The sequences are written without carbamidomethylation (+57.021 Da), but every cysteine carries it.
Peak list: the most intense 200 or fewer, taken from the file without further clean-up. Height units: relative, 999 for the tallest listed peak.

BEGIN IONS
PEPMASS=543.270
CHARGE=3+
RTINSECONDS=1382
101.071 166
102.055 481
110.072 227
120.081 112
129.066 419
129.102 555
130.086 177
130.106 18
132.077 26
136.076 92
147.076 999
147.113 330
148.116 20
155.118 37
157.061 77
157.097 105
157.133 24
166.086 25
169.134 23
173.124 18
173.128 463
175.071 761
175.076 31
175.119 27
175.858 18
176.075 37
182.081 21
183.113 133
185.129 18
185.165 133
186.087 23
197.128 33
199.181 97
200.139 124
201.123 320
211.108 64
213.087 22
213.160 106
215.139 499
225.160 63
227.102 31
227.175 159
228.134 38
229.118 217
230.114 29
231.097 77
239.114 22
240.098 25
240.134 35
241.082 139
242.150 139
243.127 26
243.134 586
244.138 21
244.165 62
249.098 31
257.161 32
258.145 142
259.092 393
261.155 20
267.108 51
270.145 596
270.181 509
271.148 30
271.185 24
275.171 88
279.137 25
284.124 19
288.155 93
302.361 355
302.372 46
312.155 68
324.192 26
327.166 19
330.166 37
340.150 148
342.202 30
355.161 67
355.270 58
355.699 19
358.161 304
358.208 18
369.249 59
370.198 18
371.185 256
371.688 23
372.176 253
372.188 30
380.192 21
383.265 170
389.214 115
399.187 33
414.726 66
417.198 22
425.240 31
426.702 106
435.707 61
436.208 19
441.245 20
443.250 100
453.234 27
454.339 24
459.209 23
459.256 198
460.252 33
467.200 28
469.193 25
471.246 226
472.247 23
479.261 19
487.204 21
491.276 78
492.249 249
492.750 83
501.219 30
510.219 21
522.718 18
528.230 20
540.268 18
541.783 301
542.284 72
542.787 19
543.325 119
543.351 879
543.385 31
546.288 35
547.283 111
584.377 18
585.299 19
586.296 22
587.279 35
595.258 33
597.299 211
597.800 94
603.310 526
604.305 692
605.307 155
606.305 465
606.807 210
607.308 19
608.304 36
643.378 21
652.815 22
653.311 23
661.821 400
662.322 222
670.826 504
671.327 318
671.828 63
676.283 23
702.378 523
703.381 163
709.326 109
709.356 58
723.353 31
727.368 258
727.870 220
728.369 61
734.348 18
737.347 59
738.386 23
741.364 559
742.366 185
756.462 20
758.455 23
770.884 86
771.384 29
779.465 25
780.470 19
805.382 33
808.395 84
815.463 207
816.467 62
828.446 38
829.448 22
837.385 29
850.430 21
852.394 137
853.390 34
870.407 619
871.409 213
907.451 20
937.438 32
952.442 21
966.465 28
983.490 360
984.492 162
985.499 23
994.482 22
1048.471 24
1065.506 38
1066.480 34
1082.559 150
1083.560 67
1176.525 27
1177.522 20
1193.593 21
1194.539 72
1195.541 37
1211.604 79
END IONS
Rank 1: SSLEEVIEHGSANQK
Match probability: 0.99
Chemical formula: C67H110N20O27
Theoretical neutral mass: 1626.7849 Da
Bonds covered: 14 of 14
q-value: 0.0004
Order not shown by the fragments: none
Peak labels: imm Q = 101.071, imm E = 102.055, imm H = 110.072, y1-H2O+ = 129.102, y1-NH3+ = 130.086, y1-H2O+ isotope = 130.106, a2+ = 147.076, y1+ = 147.113, y1+ isotope = 148.116, b2-H2O+ = 157.061, internal-SL-CO = 173.128, b2+ = 175.071, internal-SL-H2O = 183.113, internal-VI-CO = 185.165, internal-AN = 186.087, internal-SL = 201.123, internal-EV-H2O = 211.108, internal-VI = 213.160, internal-LE-CO = 215.139, internal-EV = 229.118, internal-EE-CO = 231.097, internal-EH-CO = 239.114, internal-EE-H2O = 241.082, internal-LE = 243.134, internal-LE isotope = 244.138, internal-EH-H2O = 249.098, y2-H2O+ = 257.161, y2-NH3+ = 258.145, internal-EE = 259.092, internal-EH = 267.108, b3-H2O+ = 270.145, b3-H2O+ isotope = 271.148, y2+ = 275.171, b3+ = 288.155, internal-SLE-H2O = 312.155, internal-EVI-H2O = 324.192, internal-SLE = 330.166, internal-EEV-H2O = 340.150, internal-EVI = 342.202, internal-EEV = 358.161, y7++ = 371.185, y7++ isotope = 371.688, internal-LEE = 372.176, internal-IEH = 380.192, y3+ = 389.214, b4-H2O+ = 399.187, b4+ = 417.198, y8-H2O++ = 426.702, y8++ = 435.707, y8++ isotope = 436.208, internal-SLEE = 459.209, y4+ = 460.252, internal-LEEV = 471.246, internal-LEEV isotope = 472.247, internal-VIEH = 479.261, y9++ = 492.249, y9++ isotope = 492.750, b5-H2O+ = 528.230, y5+ = 547.283, y6-H2O+ = 586.296, y6-NH3+ = 587.279, y11-H2O++ = 597.299, y11-H2O++ isotope = 597.800, y6+ = 604.305, y6+ isotope = 605.307, y11++ = 606.305, y11++ isotope = 606.807, y11++ 2nd isotope = 607.308, y12-H2O++ = 661.821, y12-H2O++ isotope = 662.322, y12++ = 670.826, y12++ isotope = 671.327, y12++ 2nd isotope = 671.828, y7-H2O+ = 723.353, y13++ = 727.368, y13++ isotope = 727.870, y13++ 2nd isotope = 728.369, y7+ = 741.364, y7+ isotope = 742.366, y14++ = 770.884, y14++ isotope = 771.384, y8-H2O+ = 852.394, y8-H2O+ isotope = 853.390, y8+ = 870.407, y8+ isotope = 871.409, y9-NH3+ = 966.465, y9+ = 983.490, y9+ isotope = 984.492, y9+ 2nd isotope = 985.499, y10+ = 1082.559, y10+ isotope = 1083.560, y11-H2O+ = 1193.593, y11+ = 1211.604
Likely interfering peptide: GVLLVGSPGTGK, 2+, precursor 542.82. Ions: b2+ = 157.097, b3+ = 270.181, b4+ = 383.265, y5+ = 459.256, y6+ = 546.288, y7+ = 603.310, y8+ = 702.378, y9+ = 815.463

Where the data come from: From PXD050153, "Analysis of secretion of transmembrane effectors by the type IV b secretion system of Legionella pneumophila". Source species: Legionella pneumophila. Peptides were produced with trypsin as the protease. The instrument was Q Exactive, and the fragmentation method was HCD.